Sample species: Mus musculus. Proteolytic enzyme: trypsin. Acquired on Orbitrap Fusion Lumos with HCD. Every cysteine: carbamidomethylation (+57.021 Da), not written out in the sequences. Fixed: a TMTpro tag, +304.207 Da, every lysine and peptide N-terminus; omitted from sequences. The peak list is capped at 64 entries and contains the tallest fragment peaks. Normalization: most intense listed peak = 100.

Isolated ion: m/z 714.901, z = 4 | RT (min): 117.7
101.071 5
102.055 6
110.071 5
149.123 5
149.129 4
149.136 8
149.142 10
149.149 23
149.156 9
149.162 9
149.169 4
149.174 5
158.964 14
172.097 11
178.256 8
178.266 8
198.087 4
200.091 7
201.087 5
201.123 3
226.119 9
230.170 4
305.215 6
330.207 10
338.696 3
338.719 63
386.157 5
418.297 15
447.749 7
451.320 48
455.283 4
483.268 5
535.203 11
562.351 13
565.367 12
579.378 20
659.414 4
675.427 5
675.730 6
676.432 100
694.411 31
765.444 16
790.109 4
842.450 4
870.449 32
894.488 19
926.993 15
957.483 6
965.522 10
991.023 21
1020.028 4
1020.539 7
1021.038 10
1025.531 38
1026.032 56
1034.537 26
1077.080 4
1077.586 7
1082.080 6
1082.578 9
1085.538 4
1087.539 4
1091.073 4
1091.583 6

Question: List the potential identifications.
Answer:
- LFEAEAQDLFRDIQSLPQK (0.99)

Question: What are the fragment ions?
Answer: 101.071 = immonium Q | 102.055 = immonium E | 201.087 = internal-EA | 201.123 = internal-SL | 226.119 = internal-PQ | 305.215 = intact tag | 330.207 = y3-NH3^2 | 338.719 = y3^2 | 418.297 = b1 | 451.320 = y1 | 562.351 = y2-NH3 | 565.367 = b2 | 579.378 = y2 | 676.432 = y3 | 694.411 = b3 | 765.444 = b4 | 870.449 = b12^2 | 894.488 = b5 | 926.993 = b13^2 | 965.522 = b6 | 991.023 = b14^2 | 1025.531 = b15-H2O^2 | 1026.032 = b15-NH3^2 | 1034.537 = b15^2 | 1082.080 = y16^2 | 1082.578 = y16^2 M+1 | 1091.073 = b16^2 | 1091.583 = b16^2 M+1